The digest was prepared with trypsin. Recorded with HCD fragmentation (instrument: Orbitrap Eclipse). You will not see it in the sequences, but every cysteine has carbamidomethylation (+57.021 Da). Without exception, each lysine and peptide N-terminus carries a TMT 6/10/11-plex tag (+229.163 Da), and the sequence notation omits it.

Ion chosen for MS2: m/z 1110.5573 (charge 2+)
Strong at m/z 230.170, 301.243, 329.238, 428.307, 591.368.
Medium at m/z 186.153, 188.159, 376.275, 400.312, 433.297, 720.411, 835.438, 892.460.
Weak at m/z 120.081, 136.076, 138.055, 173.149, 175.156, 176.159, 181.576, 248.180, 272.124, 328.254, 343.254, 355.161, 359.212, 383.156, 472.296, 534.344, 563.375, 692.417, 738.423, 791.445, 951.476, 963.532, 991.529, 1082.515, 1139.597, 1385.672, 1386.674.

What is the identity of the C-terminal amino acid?
Residue: lysine (K).

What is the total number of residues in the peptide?
Number of residues: 16.

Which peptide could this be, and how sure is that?
VVYEN[Deamidated]GVFMCAEGTGK [probable, 95%]

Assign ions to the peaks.
120.081 imm(F), 136.076 imm(Y), 230.170 intact tag, 272.124 int. N[Deamidated]GV, 301.243 a1, 329.238 b1, 376.275 y1, 400.312 a2, 428.307 b2, 433.297 y2, 534.344 y3, 563.375 a3, 591.368 b3, 692.417 a4, 720.411 b4, 791.445 y6, 835.438 b5, 892.460 b6, 951.476 y7, 963.532 a7, 991.529 b7, 1082.515 y8, 1385.672 y11, 1386.674 y11 13C

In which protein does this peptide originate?
Dihydropyrimidinase-related protein 5 (Dpysl5, Q9EQF6), residues 445 to 460.

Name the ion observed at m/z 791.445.
The peak at m/z 791.445 belongs to y6, i.e. the last 6 residues (AEGTGK), charge 1+.

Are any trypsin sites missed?
There are none.

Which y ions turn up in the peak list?
y1, y2, y3, y6, y7, y8 and y11.